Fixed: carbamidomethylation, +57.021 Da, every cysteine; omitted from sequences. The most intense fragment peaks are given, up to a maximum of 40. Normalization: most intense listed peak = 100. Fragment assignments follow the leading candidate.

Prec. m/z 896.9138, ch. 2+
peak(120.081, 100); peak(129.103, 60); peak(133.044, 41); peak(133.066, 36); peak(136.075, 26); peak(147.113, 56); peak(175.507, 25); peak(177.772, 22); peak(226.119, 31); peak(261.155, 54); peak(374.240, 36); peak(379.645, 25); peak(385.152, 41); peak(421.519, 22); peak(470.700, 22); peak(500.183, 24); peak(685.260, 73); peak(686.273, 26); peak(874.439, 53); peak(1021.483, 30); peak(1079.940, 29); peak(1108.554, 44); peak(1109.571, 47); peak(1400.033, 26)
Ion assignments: 147.11 -> y1, 261.16 -> y2, 374.24 -> y3, 1108.55 -> y10, 385.15 -> b3, 500.18 -> b4, 685.26 -> b6, 129.10 -> y1-H2O, 120.08 -> Imm-F, 133.04 -> Imm-C(cam)
Plausible peptides:
1. [-17.0265]-QLCDNAGFDSTNILNK: 90%
PTMs: cyclisation to pyroglutamate on the N-terminus
Chemical formula: C75H117N21O28S
Theoretical neutral mass: 1791.8098 Da
Precursor error: +1.8 ppm
Explained intensity: 56%
Bond coverage: 6 of 15
Neutral mass: 1791.813 Da
Residues the ladder does not order: Q1-C3, N5-A6, G7-I13

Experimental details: Cleavage enzyme: trypsin. MS instrument: Q Exactive HF.